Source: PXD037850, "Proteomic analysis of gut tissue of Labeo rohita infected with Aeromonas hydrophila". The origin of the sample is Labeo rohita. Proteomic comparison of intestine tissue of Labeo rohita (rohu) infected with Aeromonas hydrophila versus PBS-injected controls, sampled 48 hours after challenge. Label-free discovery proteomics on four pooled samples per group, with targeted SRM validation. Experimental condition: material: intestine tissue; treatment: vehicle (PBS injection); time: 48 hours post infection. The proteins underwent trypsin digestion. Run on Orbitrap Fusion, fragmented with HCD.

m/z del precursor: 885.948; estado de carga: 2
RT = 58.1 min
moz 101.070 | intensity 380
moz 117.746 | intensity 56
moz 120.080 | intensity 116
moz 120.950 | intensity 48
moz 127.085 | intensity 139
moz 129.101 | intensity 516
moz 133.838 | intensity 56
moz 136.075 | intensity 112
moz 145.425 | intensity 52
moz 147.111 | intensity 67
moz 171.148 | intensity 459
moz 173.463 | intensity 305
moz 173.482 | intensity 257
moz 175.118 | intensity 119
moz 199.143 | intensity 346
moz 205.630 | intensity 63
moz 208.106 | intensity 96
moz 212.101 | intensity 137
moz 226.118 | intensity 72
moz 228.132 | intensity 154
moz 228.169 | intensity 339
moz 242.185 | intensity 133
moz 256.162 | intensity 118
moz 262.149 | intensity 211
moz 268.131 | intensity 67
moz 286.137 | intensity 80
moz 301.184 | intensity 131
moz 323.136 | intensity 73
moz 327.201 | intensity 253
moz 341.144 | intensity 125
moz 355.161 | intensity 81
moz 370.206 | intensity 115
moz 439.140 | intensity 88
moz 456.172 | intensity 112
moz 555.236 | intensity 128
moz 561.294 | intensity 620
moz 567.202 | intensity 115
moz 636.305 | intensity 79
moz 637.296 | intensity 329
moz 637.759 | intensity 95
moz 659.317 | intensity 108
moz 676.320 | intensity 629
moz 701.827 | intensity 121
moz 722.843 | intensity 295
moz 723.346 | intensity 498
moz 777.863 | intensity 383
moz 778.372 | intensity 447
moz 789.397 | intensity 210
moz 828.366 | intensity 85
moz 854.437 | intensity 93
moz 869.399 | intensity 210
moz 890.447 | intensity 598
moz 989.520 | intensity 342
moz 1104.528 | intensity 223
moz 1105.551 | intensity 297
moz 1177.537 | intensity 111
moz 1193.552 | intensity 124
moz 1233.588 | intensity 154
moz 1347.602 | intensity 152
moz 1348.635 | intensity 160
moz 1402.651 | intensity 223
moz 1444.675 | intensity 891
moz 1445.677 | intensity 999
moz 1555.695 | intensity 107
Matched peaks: y1 at 175.12, y2 at 262.15, y5 at 561.29, y6 at 676.32, y7 at 789.40, y8 at 890.45, y9 at 989.52, y11 at 1233.59, y13 at 1444.68, y13++ at 722.84, b2 at 199.14, b3 at 327.20, y14-NH3 at 1555.70, y14-H2O++ at 777.86, b11-NH3 at 1193.55, a2 at 171.15, internal-PN at 212.10, internal-QP at 226.12, internal-VQ at 228.13, internal-LN[Deamidated]G at 286.14, internal-PNE at 341.14, internal-PNED at 456.17, internal-PNEDV at 555.24, imm(Q) at 101.07, y13++ iso1 at 723.35, y14-H2O++ iso1 at 778.37, y13 iso1 at 1445.68
Peptide: VVQPNEDVTLN[Deamidated]GIESR
Confidence: 99%
Calculated monoisotopic mass: 1769.8796 Da | Matched intensity: 62% | Backbone bonds with an ion: 10 of 15 | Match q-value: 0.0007 | Precursor neutral mass: 1769.881 Da | Order not shown by the fragments: P4-N5, E6-D7, G12-E14